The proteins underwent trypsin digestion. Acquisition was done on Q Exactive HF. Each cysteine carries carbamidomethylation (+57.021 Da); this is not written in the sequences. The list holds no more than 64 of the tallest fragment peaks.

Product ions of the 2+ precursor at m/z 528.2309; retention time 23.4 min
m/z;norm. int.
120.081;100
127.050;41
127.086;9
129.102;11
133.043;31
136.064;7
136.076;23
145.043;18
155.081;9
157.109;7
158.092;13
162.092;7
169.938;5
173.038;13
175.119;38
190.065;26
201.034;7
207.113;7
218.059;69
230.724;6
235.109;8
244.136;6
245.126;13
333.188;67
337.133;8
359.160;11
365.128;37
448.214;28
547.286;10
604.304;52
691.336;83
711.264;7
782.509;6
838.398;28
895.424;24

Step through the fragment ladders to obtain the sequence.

The neutral mass calculated from the precursor m/z 528.2309 and charge 2+ is 1054.447 Da.

y ions read from the C-terminal end; the starting point is water plus a proton (19.018):
y1 175.119: +156.101 = R
y3 333.188: +158.069 = a gap that fits A + S, or G + T (order open)
y4 448.214: +115.026 = D
y5 547.286: +99.072 = V
y6 604.304: +57.018 = G
y7 691.336: +87.032 = S
y8 838.398: +147.062 = F
y9 895.424: +57.026 = G
What is left from the last y ion to MH+: 160.03 = C(+57.02)

Start at 1.007 (a proton) and follow the b series from the N-terminus:
b2 218.059: +217.052 = a gap that fits C(+57.02) + G (order open)
b3 365.128: +147.069 = F

Result: CGFSGVD[158.069 Da]R, incomplete where a mass is shown.

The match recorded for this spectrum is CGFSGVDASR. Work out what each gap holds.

The gap of 158.069 is AS, calculated 158.069.
The whole peptide comes to 1054.450 Da, against 1054.447 measured.

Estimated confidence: 0.99
Identified fragments: 120.081 = immonium F; 133.043 = a1; 157.109 = y1-H2O; 158.092 = y1-NH3; 175.119 = y1; 190.065 = a2; 207.113 = int(FS-CO); 218.059 = b2; 235.109 = int(FS); 245.126 = y2-NH3; 333.188 = y3; 337.133 = a3; 365.128 = b3; 448.214 = y4; 547.286 = y5; 604.304 = y6; 691.336 = y7; 838.398 = y8; 895.424 = y9